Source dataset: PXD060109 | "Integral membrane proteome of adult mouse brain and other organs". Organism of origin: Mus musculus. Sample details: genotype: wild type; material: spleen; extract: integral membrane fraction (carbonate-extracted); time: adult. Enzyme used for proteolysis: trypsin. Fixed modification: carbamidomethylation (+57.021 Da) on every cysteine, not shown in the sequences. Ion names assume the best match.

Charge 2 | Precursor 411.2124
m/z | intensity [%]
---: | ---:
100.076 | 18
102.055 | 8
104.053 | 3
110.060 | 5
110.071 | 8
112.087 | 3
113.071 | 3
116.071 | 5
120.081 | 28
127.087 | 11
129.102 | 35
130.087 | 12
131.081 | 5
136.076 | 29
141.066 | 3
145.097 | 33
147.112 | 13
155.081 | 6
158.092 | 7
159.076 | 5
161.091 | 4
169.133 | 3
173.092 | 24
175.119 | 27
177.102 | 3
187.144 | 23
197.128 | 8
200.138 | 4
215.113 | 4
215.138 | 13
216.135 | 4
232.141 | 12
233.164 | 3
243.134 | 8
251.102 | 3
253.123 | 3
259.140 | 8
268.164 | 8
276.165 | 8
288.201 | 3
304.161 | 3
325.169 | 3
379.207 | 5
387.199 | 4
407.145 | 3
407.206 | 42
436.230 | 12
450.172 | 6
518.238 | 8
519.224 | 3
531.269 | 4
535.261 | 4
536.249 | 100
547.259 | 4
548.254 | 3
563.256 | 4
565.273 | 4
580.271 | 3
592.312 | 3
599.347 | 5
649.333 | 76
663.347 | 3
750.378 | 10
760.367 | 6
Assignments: 175.119 = y1 +R; 276.165 = y2 +T; 407.206 = y3 +M; 536.249 = y4 +E; 649.333 = y5 +I; 325.169 = y5^2; 750.378 = y6 +T; 173.092 = b2 +AT; 158.092 = y1-NH3; 259.140 = y2-NH3; 518.238 = y4-H2O; 519.224 = y4-NH3; 155.081 = b2-H2O; 268.164 = b3-H2O; 145.097 = a2; 187.144 = internal TI-CO; 197.128 = internal TI-H2O; 215.138 = internal TI; 243.134 = internal IE; 102.055 = imm. E; 104.053 = imm. M; 112.087 = imm. R-NH3
Sequences that fit:
- ATIEMTR - 99%
Elemental formula: C33H60N10O12S | Error: -1.3 ppm | Intensity explained: 59% | Cleavages seen: 6 of 6 | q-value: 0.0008 | Protein match: Mitochondrial inner membrane protein OXA1L (Oxa1l, Q8BGA9) | Residues: 193-199 | Measured neutral mass: 820.410 Da
Further peaks fit a co-eluting peptide: SKGNYDEGFGR (3+, m/z 410.52): 216.135 = b2; 232.141 = y2; 379.207 = y3; 387.199 = b4; 436.230 = y4; 565.273 = y5